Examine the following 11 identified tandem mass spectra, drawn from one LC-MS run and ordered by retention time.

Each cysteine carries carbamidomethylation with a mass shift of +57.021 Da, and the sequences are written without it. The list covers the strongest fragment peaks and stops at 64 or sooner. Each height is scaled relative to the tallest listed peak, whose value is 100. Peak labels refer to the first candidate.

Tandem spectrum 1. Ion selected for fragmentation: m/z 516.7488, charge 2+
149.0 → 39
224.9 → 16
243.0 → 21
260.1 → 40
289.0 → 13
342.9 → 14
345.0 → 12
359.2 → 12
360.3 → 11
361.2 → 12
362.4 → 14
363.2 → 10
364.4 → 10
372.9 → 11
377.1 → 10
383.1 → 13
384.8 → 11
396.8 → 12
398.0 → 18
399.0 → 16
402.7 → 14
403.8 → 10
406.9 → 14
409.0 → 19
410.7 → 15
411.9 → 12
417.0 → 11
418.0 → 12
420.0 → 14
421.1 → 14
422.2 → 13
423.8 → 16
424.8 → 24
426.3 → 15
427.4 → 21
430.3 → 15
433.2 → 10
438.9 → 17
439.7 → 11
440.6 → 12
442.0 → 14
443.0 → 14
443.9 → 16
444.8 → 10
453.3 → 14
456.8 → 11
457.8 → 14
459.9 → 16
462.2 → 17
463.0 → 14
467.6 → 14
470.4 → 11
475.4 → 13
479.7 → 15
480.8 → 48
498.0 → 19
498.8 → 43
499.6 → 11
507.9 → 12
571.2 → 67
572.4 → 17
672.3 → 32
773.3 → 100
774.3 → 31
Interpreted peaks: 571.2 (y5); 672.3 (y6); 773.3 (y7); 260.1 (b2); 361.2 (b3); 462.2 (b4); 243.0 (b2-NH3); 507.9 (precursor-H2O(2+)); 572.4 (y5 13C); 774.3 (y7 13C)
Peptide matches:
1. MQTTPNANR (high)
PTMs: none
Theoretical neutral mass: 1031.4818 Da
Order not shown by the fragments: M1-Q2, P5-R9

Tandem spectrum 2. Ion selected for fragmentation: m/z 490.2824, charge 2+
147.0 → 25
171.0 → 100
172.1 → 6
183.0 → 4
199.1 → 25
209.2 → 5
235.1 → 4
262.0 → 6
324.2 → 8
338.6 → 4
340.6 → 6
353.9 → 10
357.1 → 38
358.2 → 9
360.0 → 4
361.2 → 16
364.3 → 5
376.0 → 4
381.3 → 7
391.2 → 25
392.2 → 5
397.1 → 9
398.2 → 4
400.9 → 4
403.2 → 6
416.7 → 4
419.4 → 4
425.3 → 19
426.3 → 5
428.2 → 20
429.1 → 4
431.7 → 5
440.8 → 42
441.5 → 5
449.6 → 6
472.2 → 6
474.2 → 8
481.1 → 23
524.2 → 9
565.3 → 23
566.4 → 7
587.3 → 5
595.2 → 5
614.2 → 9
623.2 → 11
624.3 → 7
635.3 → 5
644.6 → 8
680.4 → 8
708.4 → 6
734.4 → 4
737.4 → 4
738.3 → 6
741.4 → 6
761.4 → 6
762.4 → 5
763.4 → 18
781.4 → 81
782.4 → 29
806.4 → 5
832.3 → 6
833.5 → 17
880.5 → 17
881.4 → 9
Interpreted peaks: 147.0 (y1); 357.1 (y3); 428.2 (y4); 565.3 (y5); 680.4 (y6); 781.4 (y7); 391.2 (y7(2+)); 880.5 (y8); 440.8 (y8(2+)); 199.1 (b2); 623.2 (b6); 833.5 (b8); 763.4 (y7-H2O); 397.1 (b4-H2O); 171.0 (a2); 524.2 (a5); 481.1 (precursor-H2O(2+)); 358.2 (y3 13C); 429.1 (y4 13C); 566.4 (y5 13C); 782.4 (y7 13C); 881.4 (y8 13C)
Peptide matches:
1. VVTDHAPIK (high)
PTMs: none
Theoretical neutral mass: 978.5498 Da
Order not shown by the fragments: P7-I8

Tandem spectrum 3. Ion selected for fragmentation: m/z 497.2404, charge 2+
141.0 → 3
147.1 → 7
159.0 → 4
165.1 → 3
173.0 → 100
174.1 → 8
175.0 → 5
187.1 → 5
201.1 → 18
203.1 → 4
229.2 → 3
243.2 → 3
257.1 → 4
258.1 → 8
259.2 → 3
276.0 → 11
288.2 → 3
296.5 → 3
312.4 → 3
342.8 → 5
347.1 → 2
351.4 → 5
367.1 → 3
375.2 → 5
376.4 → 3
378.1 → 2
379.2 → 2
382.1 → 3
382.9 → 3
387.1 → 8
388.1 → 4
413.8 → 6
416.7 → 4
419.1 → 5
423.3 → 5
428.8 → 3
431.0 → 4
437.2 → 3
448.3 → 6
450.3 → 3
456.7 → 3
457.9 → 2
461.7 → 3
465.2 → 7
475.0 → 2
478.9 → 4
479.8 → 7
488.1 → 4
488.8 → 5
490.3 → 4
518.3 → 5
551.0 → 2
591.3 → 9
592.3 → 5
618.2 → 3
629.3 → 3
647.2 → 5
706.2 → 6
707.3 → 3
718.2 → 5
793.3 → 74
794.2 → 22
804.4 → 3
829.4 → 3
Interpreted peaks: 147.1 (y1); 276.0 (y2); 490.3 (y4); 591.3 (y5); 706.2 (y6); 793.3 (y7); 201.1 (b2); 288.2 (b3); 718.2 (b7); 258.1 (y2-H2O); 829.4 (b8-H2O); 173.0 (a2); 592.3 (y5 13C); 794.2 (y7 13C)
Peptide matches:
1. SISDTDVEK (high)
PTMs: none
Theoretical neutral mass: 992.4662 Da
Order not shown by the fragments: S1-I2, D6-V7

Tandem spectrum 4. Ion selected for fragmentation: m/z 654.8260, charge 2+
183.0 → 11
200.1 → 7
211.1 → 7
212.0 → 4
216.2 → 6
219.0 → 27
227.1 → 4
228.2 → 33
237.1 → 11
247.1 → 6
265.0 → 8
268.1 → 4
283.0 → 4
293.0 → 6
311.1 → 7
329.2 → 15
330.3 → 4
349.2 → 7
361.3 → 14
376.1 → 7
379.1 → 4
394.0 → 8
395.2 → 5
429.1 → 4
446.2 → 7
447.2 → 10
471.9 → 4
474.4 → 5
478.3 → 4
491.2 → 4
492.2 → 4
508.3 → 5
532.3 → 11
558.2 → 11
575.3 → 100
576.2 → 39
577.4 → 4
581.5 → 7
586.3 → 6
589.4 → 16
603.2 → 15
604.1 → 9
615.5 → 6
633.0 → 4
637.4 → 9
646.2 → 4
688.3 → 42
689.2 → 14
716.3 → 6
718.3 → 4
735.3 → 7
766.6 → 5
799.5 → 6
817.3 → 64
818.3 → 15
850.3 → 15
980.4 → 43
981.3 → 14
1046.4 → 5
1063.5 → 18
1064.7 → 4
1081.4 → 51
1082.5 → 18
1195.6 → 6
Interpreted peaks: 349.2 (y3); 478.3 (y4); 575.3 (y5); 688.3 (y6); 817.3 (y7); 980.4 (y8); 1081.4 (y9); 1195.6 (y10); 228.2 (b2); 329.2 (b3); 492.2 (b4); 558.2 (y5-NH3); 799.5 (y7-H2O); 1063.5 (y9-H2O); 532.3 (y9-H2O(2+)); 589.4 (y10-H2O(2+)); 211.1 (b2-NH3); 311.1 (b3-H2O); 603.2 (b5-H2O); 716.3 (b6-H2O); 200.1 (a2); 576.2 (y5 13C); 689.2 (y6 13C); 818.3 (y7 13C); 981.3 (y8 13C); 1082.5 (y9 13C)
Peptide matches:
1. LNTYEIPESSR (high)
PTMs: none
Theoretical neutral mass: 1307.6357 Da
Order not shown by the fragments: S9-R11

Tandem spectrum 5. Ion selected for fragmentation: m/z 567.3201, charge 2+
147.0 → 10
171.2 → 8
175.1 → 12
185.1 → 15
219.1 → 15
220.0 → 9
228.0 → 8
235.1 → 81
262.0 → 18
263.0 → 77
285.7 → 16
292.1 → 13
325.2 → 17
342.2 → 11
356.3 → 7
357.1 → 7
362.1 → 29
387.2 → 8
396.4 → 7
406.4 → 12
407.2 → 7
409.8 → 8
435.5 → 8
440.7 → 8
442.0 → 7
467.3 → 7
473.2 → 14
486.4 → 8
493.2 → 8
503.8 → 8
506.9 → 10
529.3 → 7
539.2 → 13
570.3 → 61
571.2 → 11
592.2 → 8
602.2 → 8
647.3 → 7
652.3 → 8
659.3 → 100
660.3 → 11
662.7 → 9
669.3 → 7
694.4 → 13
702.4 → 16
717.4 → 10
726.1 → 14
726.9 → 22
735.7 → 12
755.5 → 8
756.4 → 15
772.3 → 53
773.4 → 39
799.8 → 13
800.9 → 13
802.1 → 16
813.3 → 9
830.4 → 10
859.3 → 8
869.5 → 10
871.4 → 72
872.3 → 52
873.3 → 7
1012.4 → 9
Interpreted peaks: 175.1 (y1); 473.2 (y4); 602.2 (y5); 659.3 (y6); 772.3 (y7); 871.4 (y8); 263.0 (b2); 362.1 (b3); 235.1 (a2); 660.3 (y6 13C)
Peptide matches:
1. YVVIGEGQIR (high)
PTMs: none
Theoretical neutral mass: 1132.6241 Da
Order not shown by the fragments: Y1-V2, G7-I9

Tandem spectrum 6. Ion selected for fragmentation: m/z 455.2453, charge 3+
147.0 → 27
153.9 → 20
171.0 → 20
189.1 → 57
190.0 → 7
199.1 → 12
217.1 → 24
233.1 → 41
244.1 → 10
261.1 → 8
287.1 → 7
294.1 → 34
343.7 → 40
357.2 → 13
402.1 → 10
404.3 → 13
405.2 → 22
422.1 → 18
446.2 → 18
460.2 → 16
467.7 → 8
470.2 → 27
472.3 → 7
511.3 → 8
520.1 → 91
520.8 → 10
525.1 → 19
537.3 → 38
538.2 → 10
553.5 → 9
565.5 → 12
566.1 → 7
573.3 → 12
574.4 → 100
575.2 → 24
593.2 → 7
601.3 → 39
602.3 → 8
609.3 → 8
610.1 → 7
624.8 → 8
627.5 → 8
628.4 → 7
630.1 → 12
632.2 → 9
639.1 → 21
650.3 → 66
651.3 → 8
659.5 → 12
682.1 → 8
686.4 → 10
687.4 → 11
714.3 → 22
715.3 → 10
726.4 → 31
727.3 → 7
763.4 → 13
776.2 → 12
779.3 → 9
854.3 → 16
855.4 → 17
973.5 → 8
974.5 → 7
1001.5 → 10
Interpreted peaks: 147.0 (y1); 294.1 (y2); 422.1 (y3); 537.3 (y4); 650.3 (y5); 763.4 (y6); 525.1 (y8(2+)); 574.4 (y9(2+)); 639.1 (y10(2+)); 217.1 (b2); 472.3 (b4); 601.3 (b5); 714.3 (b6); 609.3 (b10(2+)); 404.3 (y3-H2O); 199.1 (b2-H2O); 189.1 (a2); 405.2 (y3-NH3 or b7-H2O(2+)); 538.2 (y4 13C); 602.3 (b5 13C); 651.3 (y5 13C); 715.3 (b6 13C)
Peptide matches:
1. SEVRELLDQFK (high)
PTMs: none
Theoretical neutral mass: 1362.7143 Da
Order not shown by the fragments: none

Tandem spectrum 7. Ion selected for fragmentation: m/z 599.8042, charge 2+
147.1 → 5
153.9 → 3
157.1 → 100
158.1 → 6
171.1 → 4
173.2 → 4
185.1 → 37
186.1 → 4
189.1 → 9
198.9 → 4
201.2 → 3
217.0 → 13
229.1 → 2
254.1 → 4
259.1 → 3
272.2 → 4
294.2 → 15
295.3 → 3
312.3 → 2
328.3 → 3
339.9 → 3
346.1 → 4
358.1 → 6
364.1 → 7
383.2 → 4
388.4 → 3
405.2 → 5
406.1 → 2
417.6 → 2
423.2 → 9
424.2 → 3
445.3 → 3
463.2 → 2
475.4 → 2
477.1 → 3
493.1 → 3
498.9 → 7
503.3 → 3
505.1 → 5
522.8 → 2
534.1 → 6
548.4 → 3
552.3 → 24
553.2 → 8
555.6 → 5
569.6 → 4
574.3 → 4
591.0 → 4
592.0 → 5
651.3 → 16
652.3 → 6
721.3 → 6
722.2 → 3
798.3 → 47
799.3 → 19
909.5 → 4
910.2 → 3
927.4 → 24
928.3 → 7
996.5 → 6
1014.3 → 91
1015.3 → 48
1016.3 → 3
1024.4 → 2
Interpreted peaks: 147.1 (y1); 294.2 (y2); 423.2 (y3); 552.3 (y4); 651.3 (y5); 798.3 (y6); 927.4 (y7); 1014.3 (y8); 185.1 (b2); 272.2 (b3); 548.4 (b5); 405.2 (y3-H2O); 996.5 (y8-H2O); 254.1 (b3-H2O); 383.2 (b4-H2O); 157.1 (a2); 1024.4 (a9); 424.2 (y3 13C); 553.2 (y4 13C); 652.3 (y5 13C); 799.3 (y6 13C); 928.3 (y7 13C); 1015.3 (y8 13C)
Peptide matches:
1. ALSEFVEEFK (high)
PTMs: none
Theoretical neutral mass: 1197.5918 Da
Order not shown by the fragments: A1-L2

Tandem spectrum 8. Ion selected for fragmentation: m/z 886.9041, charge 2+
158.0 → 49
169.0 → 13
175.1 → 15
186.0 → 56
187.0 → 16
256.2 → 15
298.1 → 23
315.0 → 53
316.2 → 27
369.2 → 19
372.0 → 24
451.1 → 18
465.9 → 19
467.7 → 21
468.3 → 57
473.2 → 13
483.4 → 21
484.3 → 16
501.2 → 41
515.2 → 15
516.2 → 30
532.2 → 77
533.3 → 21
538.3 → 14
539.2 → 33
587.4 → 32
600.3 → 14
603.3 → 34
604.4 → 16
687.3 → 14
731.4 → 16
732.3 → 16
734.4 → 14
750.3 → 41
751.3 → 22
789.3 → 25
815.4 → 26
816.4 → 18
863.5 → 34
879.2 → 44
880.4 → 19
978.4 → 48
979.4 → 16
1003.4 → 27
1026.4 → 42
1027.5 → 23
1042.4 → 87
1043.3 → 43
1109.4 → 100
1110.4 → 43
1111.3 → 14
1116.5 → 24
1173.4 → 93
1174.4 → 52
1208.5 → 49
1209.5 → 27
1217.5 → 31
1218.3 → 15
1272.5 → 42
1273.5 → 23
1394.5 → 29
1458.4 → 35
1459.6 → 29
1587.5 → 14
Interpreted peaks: 175.1 (y1); 532.2 (y4); 603.3 (y5); 750.3 (y6); 879.2 (y7); 1042.4 (y8); 1173.4 (y9); 587.4 (y9(2+)); 1272.5 (y10); 1458.4 (y12); 186.0 (b2); 315.0 (b3); 372.0 (b4); 501.2 (b5); 600.3 (b6); 731.4 (b7); 515.2 (y4-NH3); 732.3 (y6-H2O); 169.0 (b2-NH3); 298.1 (b3-NH3); 158.0 (a2); 473.2 (a5); 533.3 (y4 13C); 604.4 (y5 13C); 751.3 (y6 13C); 880.4 (y7 13C); 1043.3 (y8 13C); 1174.4 (y9 13C); 1273.5 (y10 13C); 1459.6 (y12 13C)
Peptide matches:
1. NAEGEVMYEFAPIM(ox)R (high)
PTMs: oxidation on M14
Theoretical neutral mass: 1771.7909 Da
Order not shown by the fragments: N1-A2, P12-M14

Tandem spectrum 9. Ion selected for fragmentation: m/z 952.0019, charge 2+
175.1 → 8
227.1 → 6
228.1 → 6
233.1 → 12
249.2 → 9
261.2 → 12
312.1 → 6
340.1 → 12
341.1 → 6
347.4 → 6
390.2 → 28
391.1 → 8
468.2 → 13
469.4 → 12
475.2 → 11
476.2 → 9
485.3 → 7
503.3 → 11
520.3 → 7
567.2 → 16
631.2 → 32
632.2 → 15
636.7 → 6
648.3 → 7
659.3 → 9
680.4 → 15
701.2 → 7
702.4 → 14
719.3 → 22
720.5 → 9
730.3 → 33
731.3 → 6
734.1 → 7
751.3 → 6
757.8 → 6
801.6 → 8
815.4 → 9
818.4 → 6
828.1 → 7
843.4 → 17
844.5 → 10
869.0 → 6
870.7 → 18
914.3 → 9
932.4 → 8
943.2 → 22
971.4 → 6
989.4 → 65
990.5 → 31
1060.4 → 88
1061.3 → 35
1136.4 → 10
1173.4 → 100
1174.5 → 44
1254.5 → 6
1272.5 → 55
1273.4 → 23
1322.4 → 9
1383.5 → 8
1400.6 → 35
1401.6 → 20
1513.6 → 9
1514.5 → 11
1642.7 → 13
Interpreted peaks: 175.1 (y1); 347.4 (y3); 648.3 (y6); 719.3 (y7); 818.4 (y8); 932.4 (y9); 989.4 (y10); 1060.4 (y11); 1173.4 (y12); 1272.5 (y13); 636.7 (y13(2+)); 1400.6 (y14); 1513.6 (y15); 757.8 (y15(2+)); 1642.7 (y16); 870.7 (y17(2+)); 261.2 (b2); 390.2 (b3); 503.3 (b4); 631.2 (b5); 730.3 (b6); 843.4 (b7); 914.3 (b8); 701.2 (y7-H2O); 1254.5 (y13-H2O); 485.3 (b4-H2O); 233.1 (a2); 475.2 (a4); 815.4 (a7); 702.4 (a6 or y7-NH3); 943.2 (precursor-H2O(2+)); 391.1 (b3 13C); 632.2 (b5 13C); 720.5 (y7 13C); 731.3 (b6 13C); 844.5 (b7 13C); 990.5 (y10 13C); 1061.3 (y11 13C); 1174.5 (y12 13C); 1273.4 (y13 13C); 1401.6 (y14 13C)
Peptide matches:
1. YPELQVIAGNVATAEATR (high)
PTMs: none
Theoretical neutral mass: 1901.9847 Da
Order not shown by the fragments: T13-E15, A16-T17

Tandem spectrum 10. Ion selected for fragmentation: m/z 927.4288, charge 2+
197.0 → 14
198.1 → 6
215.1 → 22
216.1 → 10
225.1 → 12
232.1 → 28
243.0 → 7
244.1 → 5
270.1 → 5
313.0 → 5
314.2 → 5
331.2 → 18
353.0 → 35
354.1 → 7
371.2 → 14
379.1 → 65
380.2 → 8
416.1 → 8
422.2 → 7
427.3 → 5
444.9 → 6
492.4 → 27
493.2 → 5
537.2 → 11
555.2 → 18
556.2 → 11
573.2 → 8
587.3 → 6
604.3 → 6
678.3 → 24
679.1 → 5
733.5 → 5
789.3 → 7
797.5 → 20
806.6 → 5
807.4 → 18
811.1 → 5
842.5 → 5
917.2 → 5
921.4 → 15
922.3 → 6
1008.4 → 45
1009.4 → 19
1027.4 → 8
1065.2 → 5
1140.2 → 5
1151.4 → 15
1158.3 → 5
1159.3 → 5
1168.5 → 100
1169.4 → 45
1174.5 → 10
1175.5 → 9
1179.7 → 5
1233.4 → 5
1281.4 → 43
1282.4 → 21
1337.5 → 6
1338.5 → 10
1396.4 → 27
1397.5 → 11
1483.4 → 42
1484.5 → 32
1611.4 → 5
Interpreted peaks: 232.1 (y2); 379.1 (y3); 492.4 (y4); 678.3 (y5); 807.4 (y6); 921.4 (y7); 1008.4 (y8); 1168.5 (y9); 1281.4 (y10); 1396.4 (y11); 1483.4 (y12); 806.6 (y13(2+)); 243.0 (b2); 371.2 (b3); 573.2 (b5); 789.3 (y6-H2O); 1151.4 (y9-NH3); 797.5 (y13-H2O(2+)); 225.1 (b2-H2O); 353.0 (b3-H2O); 555.2 (b5-H2O); 1158.3 (b10-H2O); 1159.3 (b10-NH3); 215.1 (a2 or y2-NH3); 380.2 (y3 13C); 493.2 (y4 13C); 922.3 (y7 13C); 1009.4 (y8 13C); 1169.4 (y9 13C); 1282.4 (y10 13C); 1397.5 (y11 13C); 1484.5 (y12 13C)
Peptide matches:
1. EIQSDICSNEWIFGR (high)
PTMs: only the fixed ones
Theoretical neutral mass: 1852.8414 Da
Order not shown by the fragments: E1-I2, G14-R15

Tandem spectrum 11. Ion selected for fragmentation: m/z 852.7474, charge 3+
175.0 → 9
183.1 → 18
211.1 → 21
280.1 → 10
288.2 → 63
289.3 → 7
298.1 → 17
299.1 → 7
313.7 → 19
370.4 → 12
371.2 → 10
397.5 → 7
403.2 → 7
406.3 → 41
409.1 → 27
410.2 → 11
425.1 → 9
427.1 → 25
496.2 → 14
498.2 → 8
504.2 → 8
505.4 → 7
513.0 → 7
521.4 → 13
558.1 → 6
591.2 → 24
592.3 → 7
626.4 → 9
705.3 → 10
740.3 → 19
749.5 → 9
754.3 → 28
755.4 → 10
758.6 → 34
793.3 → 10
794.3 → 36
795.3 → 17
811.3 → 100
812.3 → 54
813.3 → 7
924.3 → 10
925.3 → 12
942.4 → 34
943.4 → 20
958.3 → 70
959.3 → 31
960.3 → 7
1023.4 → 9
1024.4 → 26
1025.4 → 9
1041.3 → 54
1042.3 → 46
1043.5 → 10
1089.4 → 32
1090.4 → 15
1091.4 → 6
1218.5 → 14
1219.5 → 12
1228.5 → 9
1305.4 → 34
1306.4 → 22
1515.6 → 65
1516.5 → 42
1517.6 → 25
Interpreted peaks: 175.0 (y1); 288.2 (y2); 403.2 (y3); 504.2 (y4); 591.2 (y5); 754.3 (y6); 958.3 (y8); 1089.4 (y9); 1218.5 (y10); 1305.4 (y11); 1515.6 (y13); 758.6 (y13(2+)); 313.7 (b7(2+)); 740.3 (b8); 942.4 (b10); 1041.3 (b11); 521.4 (b11(2+)); 626.4 (b13(2+)); 425.1 (b5-NH3); 496.2 (b6-NH3); 924.3 (b10-H2O); 925.3 (b10-NH3); 1023.4 (b11-H2O); 1024.4 (b11-NH3); 406.3 (y7(2+) or b9(2+)); 793.3 (y7-H2O or b9-H2O); 794.3 (b9-NH3 or y7-NH3); 811.3 (y7 or b9); 592.3 (y5 13C); 755.4 (y6 13C); 943.4 (b10 13C); 959.3 (y8 13C); 1025.4 (b11-NH3 13C); 1090.4 (y9 13C); 1219.5 (y10 13C); 1306.4 (y11 13C); 1516.5 (y13 13C)
Peptide matches:
1. QGGAQAINAMVPLSEMFGYSTDLR (high)
PTMs: none
Theoretical neutral mass: 2555.2148 Da
Order not shown by the fragments: Q1-I7, A9-M10, P12-L13, F17-G18

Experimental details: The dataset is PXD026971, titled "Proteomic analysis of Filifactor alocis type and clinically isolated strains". The sample is from Filifactor alocis. The study compares the whole proteomes of a Filifactor alocis reference strain and nine clinical oral isolates by label-free quantification, in triplicate cultures per strain. Strains carrying the RTX toxin gene ftxA are compared with strains lacking it. Recorded for this sample: material: cells; medium: fastidious anaerobe agar; time: 3 days; extract: tryptic digest (PreOmics iST). Proteins were proteolysed with trypsin. Acquisition: HCD on Orbitrap Fusion. Low-resolution MS/MS; allow 0.5 m/z on fragment masses.